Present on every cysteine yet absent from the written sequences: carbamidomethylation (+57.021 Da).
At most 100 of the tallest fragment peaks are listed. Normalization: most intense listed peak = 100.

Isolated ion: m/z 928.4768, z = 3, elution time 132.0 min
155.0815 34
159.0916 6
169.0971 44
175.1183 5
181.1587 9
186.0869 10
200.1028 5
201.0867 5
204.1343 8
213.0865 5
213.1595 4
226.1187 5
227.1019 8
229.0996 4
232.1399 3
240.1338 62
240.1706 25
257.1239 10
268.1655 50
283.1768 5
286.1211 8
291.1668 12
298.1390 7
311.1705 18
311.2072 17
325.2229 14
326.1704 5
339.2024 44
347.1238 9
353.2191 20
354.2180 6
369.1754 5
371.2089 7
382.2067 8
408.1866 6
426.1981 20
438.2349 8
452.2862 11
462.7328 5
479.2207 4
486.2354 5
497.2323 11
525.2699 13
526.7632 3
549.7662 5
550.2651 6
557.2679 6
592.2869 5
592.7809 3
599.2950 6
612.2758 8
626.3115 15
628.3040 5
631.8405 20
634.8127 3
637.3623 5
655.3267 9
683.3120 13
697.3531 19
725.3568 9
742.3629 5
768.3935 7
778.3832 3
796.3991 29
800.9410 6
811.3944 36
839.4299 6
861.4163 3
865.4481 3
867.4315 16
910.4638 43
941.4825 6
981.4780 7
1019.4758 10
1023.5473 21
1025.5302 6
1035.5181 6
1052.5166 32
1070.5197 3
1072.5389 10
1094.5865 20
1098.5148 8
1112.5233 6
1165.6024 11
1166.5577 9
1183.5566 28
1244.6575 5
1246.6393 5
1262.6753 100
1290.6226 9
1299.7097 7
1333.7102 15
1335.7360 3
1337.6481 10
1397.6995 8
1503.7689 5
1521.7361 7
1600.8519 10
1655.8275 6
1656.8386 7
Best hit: APAAADWIAGQMPGLAPAAIVNATSFSGK (confidence 99%)
Chemical formula: C125H195N33O37S | Calculated mass: 2782.4112 Da | Matched intensity: 71% | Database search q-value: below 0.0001 | From protein: CobN (SPO2863, Q5LPI5) | Protein positions: 244-272 | Organism: Ruegeria pomeroyi | Observed mass: 2782.409 Da | Residues whose order the peaks leave open: A1-P2, G10-Q11, P13-G14, P17-A18, G28-K29
Peak labels: 1262.68: y13 | 240.13: b3 | 268.17: internal PGL | 339.20: internal PGLA | 169.10: b2 | 910.46: y9 | 811.39: y8 | 155.08: internal PG | 1052.52: b11 | 796.40: b8 | 1183.56: b12 | 1023.55: y10 | 1094.59: y11 | 353.22: internal LAPA | 631.84: y13++ | 426.20: internal PAAAD | 697.35: y7 | 311.17: b4 | 867.43: b9 | 626.31: y6 | 1333.71: y14 | 683.31: b7 | 525.27: y5 | 291.17: y3 | 497.23: b6 | 452.29: internal PAAIV | 257.12: internal AGQ | 1600.85: y17 | 1337.65: b14 | 186.09: internal GQ | 286.12: internal MPG | 438.23: y4 | 612.28: internal PAAADW | 382.21: b5 | 204.13: y2 | 371.21: internal WIA | 1521.74: b16 | 159.09: immonium W | 800.94: y17++ | 486.24: internal ADWI | 283.18: a4 | 1244.66: y13-H2O | 479.22: b6-H2O | 213.16: internal IV | 229.10: internal MP | 778.38: b8-H2O

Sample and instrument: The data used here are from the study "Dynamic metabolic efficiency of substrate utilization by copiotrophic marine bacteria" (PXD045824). The study covers Alteromonas macleodii and Ruegeria pomeroyi DSS-3. Conditions of this sample: strain: DSS-3; material: cells; medium: acetate. For digestion, trypsin was used. What were the spectra measured on? Orbitrap Fusion.